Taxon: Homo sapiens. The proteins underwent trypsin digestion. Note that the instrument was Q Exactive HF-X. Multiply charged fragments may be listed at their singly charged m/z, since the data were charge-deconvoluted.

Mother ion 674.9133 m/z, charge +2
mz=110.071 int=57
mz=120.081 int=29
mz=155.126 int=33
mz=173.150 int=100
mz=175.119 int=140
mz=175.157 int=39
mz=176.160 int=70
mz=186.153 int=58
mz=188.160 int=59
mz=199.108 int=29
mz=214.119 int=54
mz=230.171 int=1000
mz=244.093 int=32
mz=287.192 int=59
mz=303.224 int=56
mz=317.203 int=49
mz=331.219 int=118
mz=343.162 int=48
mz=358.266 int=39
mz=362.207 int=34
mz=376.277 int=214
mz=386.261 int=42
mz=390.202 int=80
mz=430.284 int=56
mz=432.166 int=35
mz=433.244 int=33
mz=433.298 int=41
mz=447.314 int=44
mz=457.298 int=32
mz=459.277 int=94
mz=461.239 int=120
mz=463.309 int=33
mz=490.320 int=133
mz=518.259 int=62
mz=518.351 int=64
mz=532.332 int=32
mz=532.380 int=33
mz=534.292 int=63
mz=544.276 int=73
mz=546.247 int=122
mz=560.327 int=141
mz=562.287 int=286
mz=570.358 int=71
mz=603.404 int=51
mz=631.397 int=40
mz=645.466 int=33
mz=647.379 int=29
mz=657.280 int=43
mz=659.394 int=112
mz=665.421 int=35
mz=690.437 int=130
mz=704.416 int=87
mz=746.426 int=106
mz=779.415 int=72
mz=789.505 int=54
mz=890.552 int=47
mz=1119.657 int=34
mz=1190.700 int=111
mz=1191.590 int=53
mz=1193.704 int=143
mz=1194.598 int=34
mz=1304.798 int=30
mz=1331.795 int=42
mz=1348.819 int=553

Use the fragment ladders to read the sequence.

The precursor sits at m/z 674.9133 with charge 2+, so the neutral mass is 1347.812 Da.

Starting from water plus a proton (19.018), the y series reads from the C-terminus:
y1 376.277: +357.259 = K(+229.16)
y2 490.320: +114.043 = N
y3 603.404: +113.084 = L/I
y4 690.437: +87.033 = S
y5 789.505: +99.068 = V
y6 890.552: +101.047 = T
Between the last y ion and the whole peptide (MH+): 458.27 = a gap consistent with Q + T, after taking off the terminal +229.16

The b series is read from the N-terminus and starts from a proton (1.007):
b1 331.219: +330.212 = T with the terminal +229.16
b2 459.277: +128.058 = Q
b3 560.327: +101.050 = T
b4 659.394: +99.067 = V
b5 746.426: +87.032 = S
Interval from the last b ion to the full peptide (MH+ less H2O): 584.38 = a gap, left open

Answer: the peptide is [TMT6plex]-TQTVSINK[TMT6plex], with calculated mass 1347.813 Da. The ladders do not distinguish L from I.

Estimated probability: 99%
Peak assignments:
| m/z | ion |
|---|---|
| 230.171 | whole tag |
| 303.224 | a1 |
| 331.219 | b1 |
| 358.266 | y1-H2O |
| 376.277 | y1 |
| 459.277 | b2 |
| 490.320 | y2 |
| 532.332 | a3 |
| 560.327 | b3 |
| 603.404 | y3 |
| 631.397 | a4 |
| 659.394 | b4 |
| 690.437 | y4 |
| 746.426 | b5 |
| 789.505 | y5 |
| 890.552 | y6 |
| 1348.819 | precursor |